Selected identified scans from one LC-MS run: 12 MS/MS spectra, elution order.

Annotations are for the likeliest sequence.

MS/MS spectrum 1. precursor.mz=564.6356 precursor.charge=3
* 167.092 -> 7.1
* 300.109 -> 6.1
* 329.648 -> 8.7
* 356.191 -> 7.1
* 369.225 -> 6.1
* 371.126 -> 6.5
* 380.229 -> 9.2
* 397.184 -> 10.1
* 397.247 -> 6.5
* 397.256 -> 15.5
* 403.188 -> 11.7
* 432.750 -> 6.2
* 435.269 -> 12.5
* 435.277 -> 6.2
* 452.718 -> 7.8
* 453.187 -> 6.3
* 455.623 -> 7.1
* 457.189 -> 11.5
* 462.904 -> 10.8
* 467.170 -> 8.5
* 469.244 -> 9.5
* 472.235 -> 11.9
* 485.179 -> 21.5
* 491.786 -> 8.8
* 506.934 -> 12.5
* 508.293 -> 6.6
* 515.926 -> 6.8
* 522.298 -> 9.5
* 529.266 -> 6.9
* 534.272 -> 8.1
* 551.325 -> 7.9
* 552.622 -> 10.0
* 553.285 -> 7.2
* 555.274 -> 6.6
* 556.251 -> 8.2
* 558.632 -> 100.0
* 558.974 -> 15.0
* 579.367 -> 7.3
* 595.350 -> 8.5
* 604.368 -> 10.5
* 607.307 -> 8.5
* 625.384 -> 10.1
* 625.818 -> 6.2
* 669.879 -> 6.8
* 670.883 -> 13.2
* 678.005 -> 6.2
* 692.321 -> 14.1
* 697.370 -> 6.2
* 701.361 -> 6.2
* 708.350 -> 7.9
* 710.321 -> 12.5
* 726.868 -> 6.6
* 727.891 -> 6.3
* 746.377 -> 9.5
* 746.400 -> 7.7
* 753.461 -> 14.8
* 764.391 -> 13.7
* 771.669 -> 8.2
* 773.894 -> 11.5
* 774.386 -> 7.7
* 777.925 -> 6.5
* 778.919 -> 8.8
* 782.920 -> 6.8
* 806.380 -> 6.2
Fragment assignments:
mz,ion
397.256,y3
753.461,y6
491.786,y8 2+
604.368,y10 2+
669.879,y11 2+
777.925,y13 2+
485.179,b4
710.321,b6
534.272,b9 2+
380.229,y3-NH3
432.750,y7-NH3 2+
595.350,y10-H2O 2+
467.170,b4-H2O
692.321,b6-H2O
397.184,b7-H2O 2+
708.350,b12-NH3 2+
764.391,b13-H2O 2+
457.189,a4
558.632,parent-H2O 3+
Top candidate: HTDMPKTQKEVHLK - firm, 99%
Elemental formula: C73H122N22O22S
From protein: Insulin-like growth factor 1 (Igf1, P05017)
Neutral mass: 1690.885 Da

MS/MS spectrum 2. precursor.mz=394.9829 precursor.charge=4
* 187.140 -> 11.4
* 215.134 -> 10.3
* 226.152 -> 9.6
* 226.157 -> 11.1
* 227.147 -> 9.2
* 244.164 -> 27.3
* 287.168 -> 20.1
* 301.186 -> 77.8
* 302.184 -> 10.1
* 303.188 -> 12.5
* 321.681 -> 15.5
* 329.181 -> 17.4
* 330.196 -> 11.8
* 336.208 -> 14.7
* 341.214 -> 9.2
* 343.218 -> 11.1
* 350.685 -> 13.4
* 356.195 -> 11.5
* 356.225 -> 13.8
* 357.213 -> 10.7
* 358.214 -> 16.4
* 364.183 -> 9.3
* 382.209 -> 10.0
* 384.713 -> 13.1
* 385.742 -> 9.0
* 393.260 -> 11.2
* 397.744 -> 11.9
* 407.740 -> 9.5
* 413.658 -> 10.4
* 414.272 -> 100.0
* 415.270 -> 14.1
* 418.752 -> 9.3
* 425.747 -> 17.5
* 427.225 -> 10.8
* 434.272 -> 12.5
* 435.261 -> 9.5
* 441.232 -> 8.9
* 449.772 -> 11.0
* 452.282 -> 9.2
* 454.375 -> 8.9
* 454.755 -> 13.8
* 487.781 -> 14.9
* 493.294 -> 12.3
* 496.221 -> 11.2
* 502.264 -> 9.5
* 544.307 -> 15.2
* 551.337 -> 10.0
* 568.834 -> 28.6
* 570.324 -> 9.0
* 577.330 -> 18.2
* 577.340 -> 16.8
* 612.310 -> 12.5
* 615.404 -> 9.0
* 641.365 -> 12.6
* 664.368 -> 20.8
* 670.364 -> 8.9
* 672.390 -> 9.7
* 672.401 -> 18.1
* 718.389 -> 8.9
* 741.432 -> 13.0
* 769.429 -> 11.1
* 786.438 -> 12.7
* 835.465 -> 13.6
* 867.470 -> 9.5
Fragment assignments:
mz,ion
244.164,y2
301.186,y3
414.272,y4
577.330,y5
664.368,y6
329.181,b3
407.740,b8 2+
226.152,y2-H2O
287.168,int(KTG)
356.225,int(LNK)
364.183,int(SYL)
Top candidate: TLNKTGKAVSYLGPK - firm, 99%
Elemental formula: C71H121N19O21
From protein: Copper transport protein ATOX1 (Atox1, O08997)
Neutral mass: 1575.902 Da

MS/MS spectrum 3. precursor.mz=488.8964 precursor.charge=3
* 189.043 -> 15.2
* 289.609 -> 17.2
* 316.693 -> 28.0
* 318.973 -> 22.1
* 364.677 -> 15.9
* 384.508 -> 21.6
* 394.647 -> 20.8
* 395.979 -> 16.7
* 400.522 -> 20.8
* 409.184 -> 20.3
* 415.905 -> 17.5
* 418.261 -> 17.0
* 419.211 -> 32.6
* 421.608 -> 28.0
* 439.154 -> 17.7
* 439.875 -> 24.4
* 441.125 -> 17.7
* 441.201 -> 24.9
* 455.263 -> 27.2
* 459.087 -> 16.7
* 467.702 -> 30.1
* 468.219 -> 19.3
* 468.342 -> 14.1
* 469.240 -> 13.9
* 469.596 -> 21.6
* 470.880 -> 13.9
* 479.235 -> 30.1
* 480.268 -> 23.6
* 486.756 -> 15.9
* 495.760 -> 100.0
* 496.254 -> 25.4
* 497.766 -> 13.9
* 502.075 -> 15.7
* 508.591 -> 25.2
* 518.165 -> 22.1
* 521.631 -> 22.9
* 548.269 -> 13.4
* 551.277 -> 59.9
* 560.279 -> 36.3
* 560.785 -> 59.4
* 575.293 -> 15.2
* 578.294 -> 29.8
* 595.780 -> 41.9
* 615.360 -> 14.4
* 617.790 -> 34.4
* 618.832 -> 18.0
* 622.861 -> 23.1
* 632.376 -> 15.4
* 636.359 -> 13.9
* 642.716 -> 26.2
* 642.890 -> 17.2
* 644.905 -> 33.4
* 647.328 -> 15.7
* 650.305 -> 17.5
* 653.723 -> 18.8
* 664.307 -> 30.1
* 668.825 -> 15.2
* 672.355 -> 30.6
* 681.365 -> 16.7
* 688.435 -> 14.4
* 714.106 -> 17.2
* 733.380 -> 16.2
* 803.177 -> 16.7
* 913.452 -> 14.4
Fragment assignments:
mz,ion
632.376,y5
316.693,y5 2+
495.760,y8 2+
560.279,y9 2+
617.790,y10 2+
615.360,y5-NH3
486.756,y8-H2O 2+
551.277,y9-H2O 2+
Top candidate: ETDEDGWTTVRR - good, 90%
Elemental formula: C60H93N19O24
From protein: Eukaryotic translation initiation factor 3 subunit A (Eif3a, P23116)
Neutral mass: 1463.667 Da

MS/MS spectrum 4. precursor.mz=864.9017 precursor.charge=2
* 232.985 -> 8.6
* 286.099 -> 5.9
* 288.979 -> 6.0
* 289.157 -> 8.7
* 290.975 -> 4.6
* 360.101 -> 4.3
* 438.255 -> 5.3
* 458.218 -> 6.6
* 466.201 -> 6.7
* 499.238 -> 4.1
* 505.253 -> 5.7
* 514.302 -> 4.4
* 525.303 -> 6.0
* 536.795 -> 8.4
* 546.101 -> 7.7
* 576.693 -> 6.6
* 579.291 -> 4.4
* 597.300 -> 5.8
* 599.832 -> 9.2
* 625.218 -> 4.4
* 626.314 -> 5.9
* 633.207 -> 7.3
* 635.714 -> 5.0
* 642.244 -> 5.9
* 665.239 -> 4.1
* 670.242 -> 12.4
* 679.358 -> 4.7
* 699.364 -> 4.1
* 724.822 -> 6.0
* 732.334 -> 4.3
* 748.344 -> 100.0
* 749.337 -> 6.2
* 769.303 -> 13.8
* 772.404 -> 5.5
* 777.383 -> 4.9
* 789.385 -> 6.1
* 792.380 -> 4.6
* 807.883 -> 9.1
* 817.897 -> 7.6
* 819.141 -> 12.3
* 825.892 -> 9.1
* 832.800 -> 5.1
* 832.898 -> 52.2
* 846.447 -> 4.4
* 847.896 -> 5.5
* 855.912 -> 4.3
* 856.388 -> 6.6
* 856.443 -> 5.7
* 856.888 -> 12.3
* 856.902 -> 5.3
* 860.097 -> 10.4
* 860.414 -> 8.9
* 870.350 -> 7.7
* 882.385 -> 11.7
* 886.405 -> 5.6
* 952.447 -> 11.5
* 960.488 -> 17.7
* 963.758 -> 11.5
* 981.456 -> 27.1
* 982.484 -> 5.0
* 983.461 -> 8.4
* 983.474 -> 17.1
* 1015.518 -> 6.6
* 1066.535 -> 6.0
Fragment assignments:
mz,ion
289.157,y2
748.344,y6
960.488,y8
670.242,b6
769.303,b7
882.385,b8
981.456,b9
286.099,b3-H2O
642.244,a6
832.898,parent-CH4SO 2+
855.912,parent-H2O 2+
856.388,parent-NH3 2+
466.201,int(NDHV)
856.888,parent-NH3 2+ 13C
Top candidate: [Acetyl]-SSSNDHVLVPM[Oxidation]SQRN - good, 90%
Elemental formula: C69H113N23O27S
From protein: Broad substrate specificity ATP-binding cassette transporter ABCG2 (Abcg2, Q7TMS5)
Neutral mass: 1727.789 Da

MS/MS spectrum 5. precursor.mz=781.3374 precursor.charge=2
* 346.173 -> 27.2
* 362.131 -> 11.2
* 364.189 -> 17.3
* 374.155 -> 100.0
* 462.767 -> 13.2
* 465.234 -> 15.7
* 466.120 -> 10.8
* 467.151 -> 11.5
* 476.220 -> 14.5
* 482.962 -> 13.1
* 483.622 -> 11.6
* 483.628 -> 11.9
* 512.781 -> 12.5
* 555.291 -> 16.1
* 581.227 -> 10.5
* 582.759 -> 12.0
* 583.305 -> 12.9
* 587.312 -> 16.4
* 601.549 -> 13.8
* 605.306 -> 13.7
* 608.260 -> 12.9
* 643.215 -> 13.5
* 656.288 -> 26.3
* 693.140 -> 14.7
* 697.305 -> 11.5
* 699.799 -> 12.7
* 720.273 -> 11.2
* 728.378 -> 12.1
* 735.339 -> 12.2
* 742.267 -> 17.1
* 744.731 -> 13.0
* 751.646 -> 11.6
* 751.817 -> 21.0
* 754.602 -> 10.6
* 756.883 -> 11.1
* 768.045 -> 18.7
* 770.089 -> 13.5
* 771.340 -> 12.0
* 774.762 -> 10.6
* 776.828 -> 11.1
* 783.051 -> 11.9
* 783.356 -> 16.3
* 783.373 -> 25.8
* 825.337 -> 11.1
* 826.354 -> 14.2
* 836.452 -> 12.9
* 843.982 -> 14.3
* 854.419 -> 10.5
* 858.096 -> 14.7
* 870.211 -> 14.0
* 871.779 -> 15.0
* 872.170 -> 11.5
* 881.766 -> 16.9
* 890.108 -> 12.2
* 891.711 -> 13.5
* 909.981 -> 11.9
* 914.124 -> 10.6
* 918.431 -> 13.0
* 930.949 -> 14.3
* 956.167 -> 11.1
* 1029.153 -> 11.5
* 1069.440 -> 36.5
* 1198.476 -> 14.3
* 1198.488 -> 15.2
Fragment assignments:
mz,ion
374.155,y3
1069.440,y10
1198.488,y11
656.288,y12 2+
699.799,y13 2+
364.189,b3
608.260,b5
346.173,b3-H2O
Top candidate: YSIEDSSPHATPEE - good, 90%
Elemental formula: C66H96N16O28
From protein: Peroxisomal carnitine O-octanoyltransferase (Crot, Q9DC50)
Neutral mass: 1560.660 Da

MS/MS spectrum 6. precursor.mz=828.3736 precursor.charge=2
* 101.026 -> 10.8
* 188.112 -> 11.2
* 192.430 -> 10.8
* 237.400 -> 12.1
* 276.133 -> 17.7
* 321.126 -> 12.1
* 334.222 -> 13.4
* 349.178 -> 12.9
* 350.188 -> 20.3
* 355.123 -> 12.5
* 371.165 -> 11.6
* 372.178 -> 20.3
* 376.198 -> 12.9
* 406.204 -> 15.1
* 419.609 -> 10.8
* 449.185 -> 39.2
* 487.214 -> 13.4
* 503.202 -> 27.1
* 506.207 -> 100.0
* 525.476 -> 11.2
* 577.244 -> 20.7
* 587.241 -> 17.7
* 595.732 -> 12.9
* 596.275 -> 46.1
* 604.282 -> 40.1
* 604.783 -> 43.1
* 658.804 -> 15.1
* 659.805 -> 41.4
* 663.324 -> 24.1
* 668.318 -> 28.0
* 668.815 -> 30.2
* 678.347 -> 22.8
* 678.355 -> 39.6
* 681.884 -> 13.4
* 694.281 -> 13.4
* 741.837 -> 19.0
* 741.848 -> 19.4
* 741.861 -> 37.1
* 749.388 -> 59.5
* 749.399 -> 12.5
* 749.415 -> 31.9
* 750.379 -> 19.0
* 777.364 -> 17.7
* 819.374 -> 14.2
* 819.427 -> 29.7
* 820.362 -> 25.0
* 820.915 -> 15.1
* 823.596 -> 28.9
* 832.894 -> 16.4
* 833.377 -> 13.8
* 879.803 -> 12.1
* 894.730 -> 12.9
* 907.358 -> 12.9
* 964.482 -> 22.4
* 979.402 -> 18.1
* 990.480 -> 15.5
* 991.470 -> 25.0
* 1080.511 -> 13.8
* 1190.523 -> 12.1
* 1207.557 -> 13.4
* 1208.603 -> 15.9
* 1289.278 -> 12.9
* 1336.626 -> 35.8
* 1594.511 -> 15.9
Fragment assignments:
mz,ion
349.178,y3
406.204,y4
678.355,y7
749.388,y8
964.482,y10
1207.557,y13
604.282,y13 2+
668.318,y14 2+
741.848,y15 2+
321.126,b2
449.185,b3
506.207,b4
577.244,b5
907.358,b8
1190.523,y13-NH3
659.805,y14-NH3 2+
819.374,parent-H2O 2+
604.783,y13 2+ 13C
668.815,y14 2+ 13C
Top candidate: [Acetyl]-MFQGADSQAGKSGSRS - firm, 99%
Elemental formula: C66H106N22O26S
From protein: Jupiter microtubule associated homolog 2 (Jpt2, Q6PGH2)
Neutral mass: 1654.733 Da

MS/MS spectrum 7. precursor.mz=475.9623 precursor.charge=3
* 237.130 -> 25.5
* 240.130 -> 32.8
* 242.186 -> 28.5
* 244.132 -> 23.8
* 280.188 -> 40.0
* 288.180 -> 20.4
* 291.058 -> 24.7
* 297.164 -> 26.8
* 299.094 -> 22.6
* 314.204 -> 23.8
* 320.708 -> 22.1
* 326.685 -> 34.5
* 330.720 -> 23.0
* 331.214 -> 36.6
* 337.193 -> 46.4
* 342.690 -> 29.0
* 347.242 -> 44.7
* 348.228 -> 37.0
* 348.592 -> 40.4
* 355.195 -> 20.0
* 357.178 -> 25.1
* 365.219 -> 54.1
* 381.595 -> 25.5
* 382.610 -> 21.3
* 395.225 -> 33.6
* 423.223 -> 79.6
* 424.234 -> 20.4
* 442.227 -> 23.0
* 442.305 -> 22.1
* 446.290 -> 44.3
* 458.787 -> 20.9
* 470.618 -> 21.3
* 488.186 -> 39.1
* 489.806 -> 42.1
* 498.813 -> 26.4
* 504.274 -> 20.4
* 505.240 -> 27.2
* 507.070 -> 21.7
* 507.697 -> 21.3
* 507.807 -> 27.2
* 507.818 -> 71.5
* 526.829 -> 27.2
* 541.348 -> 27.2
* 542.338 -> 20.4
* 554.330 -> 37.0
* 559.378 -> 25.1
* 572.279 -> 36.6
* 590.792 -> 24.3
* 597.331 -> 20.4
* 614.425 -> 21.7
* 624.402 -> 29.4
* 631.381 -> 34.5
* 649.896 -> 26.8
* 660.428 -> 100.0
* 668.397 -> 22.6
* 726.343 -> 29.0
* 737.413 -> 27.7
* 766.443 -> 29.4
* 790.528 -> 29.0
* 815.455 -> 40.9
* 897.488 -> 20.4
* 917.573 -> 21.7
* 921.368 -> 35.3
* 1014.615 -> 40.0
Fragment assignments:
mz,ion
446.290,y4
559.378,y5
660.428,y6
330.720,y6 2+
917.573,y8
1014.615,y9
507.818,y9 2+
766.443,b7
242.186,y2-H2O
498.813,y9-H2O 2+
395.225,b4-NH3
631.381,b12-H2O 2+
314.204,int(TLV)
355.195,int(PEK)
423.223,int(PVPE)
668.397,int(PEKTLV)
Top candidate: KSPVPEKTLVSLK - good, 90%
Elemental formula: C65H116N16O19
From protein: Ladinin-1 (Lad1, P57016)
Neutral mass: 1424.865 Da

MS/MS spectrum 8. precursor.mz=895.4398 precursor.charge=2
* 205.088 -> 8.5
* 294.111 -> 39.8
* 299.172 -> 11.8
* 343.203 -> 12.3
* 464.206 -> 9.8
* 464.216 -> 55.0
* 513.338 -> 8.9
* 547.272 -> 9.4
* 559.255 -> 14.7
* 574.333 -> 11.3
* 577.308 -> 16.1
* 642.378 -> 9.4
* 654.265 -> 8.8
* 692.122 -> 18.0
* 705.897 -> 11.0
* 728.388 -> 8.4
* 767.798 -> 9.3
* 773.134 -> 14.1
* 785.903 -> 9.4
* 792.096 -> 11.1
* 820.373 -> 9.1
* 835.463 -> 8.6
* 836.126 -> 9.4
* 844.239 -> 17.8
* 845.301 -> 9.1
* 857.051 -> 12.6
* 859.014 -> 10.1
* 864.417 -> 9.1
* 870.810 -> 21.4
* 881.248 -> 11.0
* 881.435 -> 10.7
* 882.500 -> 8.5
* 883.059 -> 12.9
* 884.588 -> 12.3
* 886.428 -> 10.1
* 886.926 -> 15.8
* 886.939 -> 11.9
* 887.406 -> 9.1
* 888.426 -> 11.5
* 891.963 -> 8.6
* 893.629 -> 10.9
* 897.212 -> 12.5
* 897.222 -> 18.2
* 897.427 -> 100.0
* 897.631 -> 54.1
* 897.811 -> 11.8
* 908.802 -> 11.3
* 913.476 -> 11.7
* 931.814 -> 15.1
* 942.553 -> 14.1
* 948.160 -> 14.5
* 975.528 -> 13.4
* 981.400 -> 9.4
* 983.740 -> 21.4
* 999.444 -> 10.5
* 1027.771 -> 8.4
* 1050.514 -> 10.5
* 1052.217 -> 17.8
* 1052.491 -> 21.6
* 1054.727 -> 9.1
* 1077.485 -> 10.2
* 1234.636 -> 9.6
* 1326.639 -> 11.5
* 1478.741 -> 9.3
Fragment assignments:
mz,ion
294.111,y2
464.216,y4
975.528,y9
728.388,y13-H2O 2+
785.903,y14-NH3 2+
1478.741,b14-H2O
886.428,parent-H2O 2+
886.926,parent-NH3 2+
Top candidate: SDNQLQEGKNVIGLQM[Oxidation] - good, 90%
Elemental formula: C73H124N22O28S
From protein: Transgelin-2 (Tagln2, Q9WVA4)
Neutral mass: 1788.865 Da

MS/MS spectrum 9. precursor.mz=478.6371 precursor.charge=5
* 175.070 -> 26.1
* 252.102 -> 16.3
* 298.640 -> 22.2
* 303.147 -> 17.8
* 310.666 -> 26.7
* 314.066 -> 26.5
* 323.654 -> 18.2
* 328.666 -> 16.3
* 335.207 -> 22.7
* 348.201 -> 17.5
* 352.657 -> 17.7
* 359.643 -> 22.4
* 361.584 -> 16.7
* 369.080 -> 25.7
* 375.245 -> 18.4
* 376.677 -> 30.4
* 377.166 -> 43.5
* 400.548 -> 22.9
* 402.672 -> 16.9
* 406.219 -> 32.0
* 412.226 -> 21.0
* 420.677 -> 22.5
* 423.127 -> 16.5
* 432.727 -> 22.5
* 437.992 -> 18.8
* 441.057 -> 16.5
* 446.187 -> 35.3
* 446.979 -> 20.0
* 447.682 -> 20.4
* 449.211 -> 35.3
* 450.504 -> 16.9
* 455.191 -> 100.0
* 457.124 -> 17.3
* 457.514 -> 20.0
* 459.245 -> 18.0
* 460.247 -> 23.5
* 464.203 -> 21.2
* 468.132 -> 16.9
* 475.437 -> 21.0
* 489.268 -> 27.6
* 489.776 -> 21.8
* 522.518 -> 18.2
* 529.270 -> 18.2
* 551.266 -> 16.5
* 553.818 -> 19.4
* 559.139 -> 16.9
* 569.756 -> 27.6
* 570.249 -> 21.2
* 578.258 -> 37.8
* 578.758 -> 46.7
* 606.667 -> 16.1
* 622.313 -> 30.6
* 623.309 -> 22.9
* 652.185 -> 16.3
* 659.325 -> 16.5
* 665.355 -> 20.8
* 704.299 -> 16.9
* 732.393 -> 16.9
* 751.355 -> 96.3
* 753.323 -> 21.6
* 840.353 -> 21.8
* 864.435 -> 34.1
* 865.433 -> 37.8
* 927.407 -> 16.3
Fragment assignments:
mz,ion
303.147,y2
459.245,y3
622.313,y4
751.355,y5
864.435,y6
432.727,y6 2+
489.268,y7 2+
412.226,y9 3+
659.325,y16 3+
551.266,b4
753.323,b6
377.166,b6 2+
840.353,b7
420.677,b7 2+
927.407,b8
464.203,b8 2+
578.258,b10 2+
455.191,b8-H2O 2+
578.758,b10 2+ 13C
865.433,y6 13C
Top candidate: [Acetyl]-SQRHSDSSLDEKLLEYRFH - firm, 99%
Elemental formula: C103H157N31O35
From protein: Rho guanine nucleotide exchange factor 16 (Arhgef16, Q3U5C8)
Neutral mass: 2388.149 Da

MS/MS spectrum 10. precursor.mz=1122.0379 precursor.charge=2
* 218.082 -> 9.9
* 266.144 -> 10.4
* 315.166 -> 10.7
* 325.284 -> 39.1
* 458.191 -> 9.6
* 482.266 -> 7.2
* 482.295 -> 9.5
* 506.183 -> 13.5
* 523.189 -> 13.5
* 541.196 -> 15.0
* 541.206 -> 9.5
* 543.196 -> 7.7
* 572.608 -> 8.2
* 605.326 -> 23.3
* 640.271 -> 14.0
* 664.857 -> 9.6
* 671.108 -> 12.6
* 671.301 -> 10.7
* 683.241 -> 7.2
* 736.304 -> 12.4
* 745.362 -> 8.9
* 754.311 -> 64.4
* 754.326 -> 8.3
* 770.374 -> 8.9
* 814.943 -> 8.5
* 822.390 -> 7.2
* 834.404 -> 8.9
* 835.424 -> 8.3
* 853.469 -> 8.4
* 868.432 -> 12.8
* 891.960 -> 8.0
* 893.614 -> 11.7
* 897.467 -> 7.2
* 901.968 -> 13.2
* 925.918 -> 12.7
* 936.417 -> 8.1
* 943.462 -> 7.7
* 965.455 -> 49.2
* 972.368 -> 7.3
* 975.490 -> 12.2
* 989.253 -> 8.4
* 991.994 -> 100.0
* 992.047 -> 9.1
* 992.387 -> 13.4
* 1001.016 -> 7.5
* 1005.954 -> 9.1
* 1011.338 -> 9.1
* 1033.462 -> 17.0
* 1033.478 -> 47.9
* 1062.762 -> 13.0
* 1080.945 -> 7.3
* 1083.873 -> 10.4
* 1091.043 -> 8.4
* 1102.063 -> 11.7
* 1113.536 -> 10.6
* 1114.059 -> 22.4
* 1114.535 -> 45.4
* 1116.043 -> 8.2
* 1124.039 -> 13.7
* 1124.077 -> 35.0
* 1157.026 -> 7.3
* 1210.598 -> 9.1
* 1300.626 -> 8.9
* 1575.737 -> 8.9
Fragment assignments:
mz,ion
605.326,y5
936.417,y8
1033.478,y9
1575.737,y14
965.455,y18 2+
482.266,b5
868.432,b9
1210.598,b12
1114.535,y10-H2O
1113.536,parent-NH3 2+
Top candidate: VDVPAADLSDQVPDTDSETRI - good, 90%
Elemental formula: C93H151N25O39
From protein: Complement C3 (C3, P01027)
Neutral mass: 2242.061 Da

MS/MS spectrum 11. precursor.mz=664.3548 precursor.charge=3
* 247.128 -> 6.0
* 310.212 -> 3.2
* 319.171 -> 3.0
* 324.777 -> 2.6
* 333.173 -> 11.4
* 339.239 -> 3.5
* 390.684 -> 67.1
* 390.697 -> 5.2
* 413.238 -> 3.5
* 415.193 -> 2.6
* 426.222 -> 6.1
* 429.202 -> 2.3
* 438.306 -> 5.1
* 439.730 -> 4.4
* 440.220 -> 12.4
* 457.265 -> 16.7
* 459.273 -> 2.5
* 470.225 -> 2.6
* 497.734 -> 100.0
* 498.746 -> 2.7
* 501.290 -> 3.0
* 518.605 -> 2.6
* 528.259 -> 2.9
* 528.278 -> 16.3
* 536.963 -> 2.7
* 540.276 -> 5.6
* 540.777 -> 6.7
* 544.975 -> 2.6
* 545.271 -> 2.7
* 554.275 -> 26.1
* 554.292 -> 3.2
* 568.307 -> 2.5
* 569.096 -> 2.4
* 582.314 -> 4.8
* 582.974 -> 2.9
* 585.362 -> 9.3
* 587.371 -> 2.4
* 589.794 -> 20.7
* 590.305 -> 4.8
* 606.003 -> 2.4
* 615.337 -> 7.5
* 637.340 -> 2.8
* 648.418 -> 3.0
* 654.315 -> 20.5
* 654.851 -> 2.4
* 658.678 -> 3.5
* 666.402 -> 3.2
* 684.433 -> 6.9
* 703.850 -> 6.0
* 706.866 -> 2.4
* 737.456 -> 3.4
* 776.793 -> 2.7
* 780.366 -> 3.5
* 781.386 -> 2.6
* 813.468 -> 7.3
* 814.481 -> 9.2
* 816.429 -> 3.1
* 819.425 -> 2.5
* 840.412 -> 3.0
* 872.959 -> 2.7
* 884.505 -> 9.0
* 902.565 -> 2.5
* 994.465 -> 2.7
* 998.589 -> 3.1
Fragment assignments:
mz,ion
247.128,y2
457.265,y4
585.362,y5
684.433,y6
813.468,y7
884.505,y8
415.193,b3
528.278,b4
333.173,b5 2+
780.366,b6
390.684,b6 2+
440.220,b7 2+
994.465,b8
497.734,b8 2+
554.275,b9 2+
589.794,b10 2+
654.315,b11 2+
703.850,b12 2+
816.429,b14 2+
872.959,b15 2+
654.851,y12-H2O 2+
545.271,b9-H2O 2+
658.678,parent-NH3 3+
310.212,int(PLV)
339.239,int(KPL)
413.238,int(LAEV)
438.306,int(VKPL)
Top candidate: [Acetyl]-SRELHDVDLAEVKPLVE - firm, 99%
Elemental formula: C87H143N23O30
From protein: Protein NDRG1 (Ndrg1, Q62433)
Neutral mass: 1990.043 Da

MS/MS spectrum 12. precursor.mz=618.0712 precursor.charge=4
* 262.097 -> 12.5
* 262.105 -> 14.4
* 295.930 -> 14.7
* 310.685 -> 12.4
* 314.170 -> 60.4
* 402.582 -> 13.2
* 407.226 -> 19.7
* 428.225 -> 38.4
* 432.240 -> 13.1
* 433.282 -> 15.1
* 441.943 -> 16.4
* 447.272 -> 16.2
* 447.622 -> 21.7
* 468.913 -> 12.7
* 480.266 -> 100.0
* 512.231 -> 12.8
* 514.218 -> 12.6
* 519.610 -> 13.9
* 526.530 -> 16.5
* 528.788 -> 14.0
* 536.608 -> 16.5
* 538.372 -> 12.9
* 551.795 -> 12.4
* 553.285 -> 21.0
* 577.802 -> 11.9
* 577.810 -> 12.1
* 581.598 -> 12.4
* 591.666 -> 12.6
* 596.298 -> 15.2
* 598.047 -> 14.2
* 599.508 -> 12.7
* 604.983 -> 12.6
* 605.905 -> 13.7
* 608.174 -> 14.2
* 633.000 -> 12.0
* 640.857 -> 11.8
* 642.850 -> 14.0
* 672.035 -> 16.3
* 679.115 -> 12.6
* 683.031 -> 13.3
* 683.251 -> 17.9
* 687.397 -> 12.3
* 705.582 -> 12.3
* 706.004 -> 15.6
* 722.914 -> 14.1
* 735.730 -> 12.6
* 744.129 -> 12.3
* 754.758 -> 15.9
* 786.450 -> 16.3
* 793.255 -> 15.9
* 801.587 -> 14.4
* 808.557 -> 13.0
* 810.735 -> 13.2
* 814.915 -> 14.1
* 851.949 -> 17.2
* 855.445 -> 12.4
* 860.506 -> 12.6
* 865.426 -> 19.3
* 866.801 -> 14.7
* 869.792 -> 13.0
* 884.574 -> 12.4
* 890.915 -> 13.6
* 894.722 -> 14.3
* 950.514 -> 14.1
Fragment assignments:
mz,ion
407.226,y4
865.426,y15 2+
480.266,b4
314.170,b5 2+
855.445,b7
428.225,b7 2+
577.810,b9 2+
Top candidate: RVSHFLDWIQSHIGEEKGLAF - good, 90%
Elemental formula: C114H169N31O31
From protein: Urokinase-type plasminogen activator (Plau, P06869)
Neutral mass: 2468.256 Da

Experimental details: Organism: Mus musculus. Experimental condition: material: kidney; extract: endogenous peptide extract. Enzyme field: none; sample not digested. The mass spectrometer was timsTOF HT.